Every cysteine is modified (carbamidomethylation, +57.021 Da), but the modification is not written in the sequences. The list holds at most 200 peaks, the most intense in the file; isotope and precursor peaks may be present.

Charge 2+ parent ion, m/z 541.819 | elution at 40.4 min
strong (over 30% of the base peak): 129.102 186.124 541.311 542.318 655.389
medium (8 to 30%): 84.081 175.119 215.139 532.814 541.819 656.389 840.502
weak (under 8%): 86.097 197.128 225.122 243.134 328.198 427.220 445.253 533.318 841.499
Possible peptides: {"EIGKPIAQAR": "90%"}
PTMs: none
Theoretical neutral mass: 1081.6244 Da
Cleavages seen: 4 of 9
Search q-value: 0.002
Stretches of unproven order: E1-I2, G3-K4, P5-I6, A7-A9
Ions assigned: 84.081 -> imm(K-NH3); 86.097 -> imm(L/I); 175.119 -> y1; 186.124 -> int. GK; 215.139 -> a2; 225.122 -> b2-H2O; 243.134 -> b2; 328.198 -> y6^2+; 445.253 -> y4; 532.814 -> precursor-H2O^2+; 533.318 -> precursor-H2O^2+ iso1; 541.819 -> precursor^2+; 655.389 -> y6; 656.389 -> y6 iso1; 840.502 -> y8; 841.499 -> y8 iso1

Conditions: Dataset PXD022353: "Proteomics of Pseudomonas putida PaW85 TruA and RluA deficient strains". Biological source: Pseudomonas putida KT2440. The enzyme used for digestion was trypsin. Data acquired on LTQ Orbitrap XL.